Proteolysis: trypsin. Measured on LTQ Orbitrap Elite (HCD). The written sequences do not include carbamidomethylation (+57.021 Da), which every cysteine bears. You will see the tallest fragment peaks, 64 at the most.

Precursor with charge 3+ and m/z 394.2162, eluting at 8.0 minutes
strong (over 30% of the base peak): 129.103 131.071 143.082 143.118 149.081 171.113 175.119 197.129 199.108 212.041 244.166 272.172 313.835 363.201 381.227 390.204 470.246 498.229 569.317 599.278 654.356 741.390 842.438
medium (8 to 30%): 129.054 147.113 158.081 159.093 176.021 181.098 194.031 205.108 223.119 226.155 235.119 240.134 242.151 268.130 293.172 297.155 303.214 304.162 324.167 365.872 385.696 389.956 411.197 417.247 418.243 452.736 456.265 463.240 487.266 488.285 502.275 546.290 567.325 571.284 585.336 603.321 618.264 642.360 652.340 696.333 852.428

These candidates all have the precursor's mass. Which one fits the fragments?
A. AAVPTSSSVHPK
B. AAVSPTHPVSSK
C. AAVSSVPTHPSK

Result: A, AAVPTSSSVHPK.

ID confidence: almost certain, 99%
Peak labels: y1 147.113, y2 244.166, y3 381.227, y5 567.325, y6 654.356, y7 741.390, y8 842.438, y9^2 470.246, y9^3 313.835, b2 143.082, b3 242.151, y1-H2O 129.103, y2-H2O 226.155, SVH internal 324.167, SSVH internal 411.197